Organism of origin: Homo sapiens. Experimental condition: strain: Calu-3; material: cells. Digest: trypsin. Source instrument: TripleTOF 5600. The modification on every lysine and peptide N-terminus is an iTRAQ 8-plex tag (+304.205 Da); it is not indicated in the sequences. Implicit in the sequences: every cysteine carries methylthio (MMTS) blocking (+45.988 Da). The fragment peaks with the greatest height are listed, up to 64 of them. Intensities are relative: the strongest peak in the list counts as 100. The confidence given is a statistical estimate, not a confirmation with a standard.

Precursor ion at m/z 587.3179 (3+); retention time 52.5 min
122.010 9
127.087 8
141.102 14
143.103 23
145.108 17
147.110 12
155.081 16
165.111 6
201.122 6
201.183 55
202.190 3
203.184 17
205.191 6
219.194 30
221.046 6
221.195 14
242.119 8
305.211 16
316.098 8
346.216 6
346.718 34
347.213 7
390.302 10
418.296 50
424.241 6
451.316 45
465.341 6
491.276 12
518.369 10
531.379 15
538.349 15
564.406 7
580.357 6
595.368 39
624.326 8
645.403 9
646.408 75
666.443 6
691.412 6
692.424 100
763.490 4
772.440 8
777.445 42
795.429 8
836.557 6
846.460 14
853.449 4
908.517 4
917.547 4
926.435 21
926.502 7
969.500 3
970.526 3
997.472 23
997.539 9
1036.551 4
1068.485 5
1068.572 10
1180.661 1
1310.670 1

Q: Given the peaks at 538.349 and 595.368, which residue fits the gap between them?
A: A difference of 57.019 is observed; it matches glycine (G), residue mass 57.021.

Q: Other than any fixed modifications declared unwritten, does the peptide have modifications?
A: No, there is none to report.

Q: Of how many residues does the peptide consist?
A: Number of residues: 11.

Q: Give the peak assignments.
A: [(451.316, "y1 +K"), (538.349, "y2 +S"), (595.368, "y3 +G"), (692.424, "y4 +P"), (346.718, "y4++"), (418.296, "b1 +I"), (531.379, "b2 +L"), (646.408, "b3 +D"), (777.445, "b4 +M"), (926.435, "b5 +C"), (997.472, "b6 +A"), (390.302, "a1"), (127.087, "internal PG-CO"), (155.081, "internal PG"), (305.211, "cleaved tag")]

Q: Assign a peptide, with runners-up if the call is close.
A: ILDMCAAPGSK
Probability: 0.99
Competing matches: none

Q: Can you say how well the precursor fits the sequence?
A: Error in ppm: +1.5 (calculated m/z 587.3170).

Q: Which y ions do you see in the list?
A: y1, y2, y3 and y4.

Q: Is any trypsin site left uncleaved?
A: None present.

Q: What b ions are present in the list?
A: b1, b2, b3, b4, b5 and b6.